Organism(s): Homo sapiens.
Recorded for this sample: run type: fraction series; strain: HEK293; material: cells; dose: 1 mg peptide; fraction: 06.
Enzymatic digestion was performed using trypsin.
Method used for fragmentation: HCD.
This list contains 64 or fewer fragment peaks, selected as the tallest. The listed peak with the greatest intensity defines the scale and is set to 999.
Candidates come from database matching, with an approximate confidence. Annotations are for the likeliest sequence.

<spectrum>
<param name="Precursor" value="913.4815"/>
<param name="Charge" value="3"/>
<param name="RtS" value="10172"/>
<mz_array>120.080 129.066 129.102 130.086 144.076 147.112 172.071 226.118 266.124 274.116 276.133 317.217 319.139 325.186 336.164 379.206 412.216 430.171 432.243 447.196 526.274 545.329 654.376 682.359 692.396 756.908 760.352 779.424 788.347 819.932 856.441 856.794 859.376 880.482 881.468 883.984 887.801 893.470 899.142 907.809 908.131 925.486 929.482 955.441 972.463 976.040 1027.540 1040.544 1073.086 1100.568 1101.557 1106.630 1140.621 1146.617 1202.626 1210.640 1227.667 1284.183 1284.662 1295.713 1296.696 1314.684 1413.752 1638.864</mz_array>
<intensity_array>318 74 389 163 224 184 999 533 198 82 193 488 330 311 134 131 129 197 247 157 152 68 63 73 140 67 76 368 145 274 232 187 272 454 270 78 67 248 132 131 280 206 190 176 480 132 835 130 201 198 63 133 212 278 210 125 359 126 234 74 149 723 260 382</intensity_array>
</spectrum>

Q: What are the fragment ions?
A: 120.080 = imm(F); 129.102 = y1-H2O; 130.086 = y1-NH3; 144.076 = a1; 147.112 = y1; 172.071 = b1; 226.118 = internal PQ; 266.124 = internal GHA; 276.133 = internal FQ; 317.217 = y3; 319.139 = b2; 325.186 = internal PQV; 379.206 = internal GHAL; 412.216 = internal PQVS; 430.171 = b3-NH3; 432.243 = y4; 447.196 = b3; 545.329 = y5; 692.396 = y6; 760.352 = a6; 779.424 = y7; 788.347 = b6; 819.932 = y15++; 856.441 = b15++; 859.376 = b7; 880.482 = y8; 883.984 = y16++; 907.809 = precursor-NH3+++; 955.441 = b8-NH3; 972.463 = b8; 976.040 = y18++; 1027.540 = y9; 1073.086 = y20++; 1100.568 = b9; 1140.621 = y10; 1146.617 = y21++; 1210.640 = y22++; 1227.667 = y11; 1284.183 = y23++; 1296.696 = y12-H2O; 1314.684 = y12; 1413.752 = y13; 1638.864 = y15

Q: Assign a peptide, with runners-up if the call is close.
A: [Carbamyl]-QFQFGHALKPQVSSIFTSFLDGLK
Confidence in the match: 99%

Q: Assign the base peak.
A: mz=172.071; ion=b1; description=the first residue (Q), charge 1+

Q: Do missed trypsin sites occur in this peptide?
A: None were missed.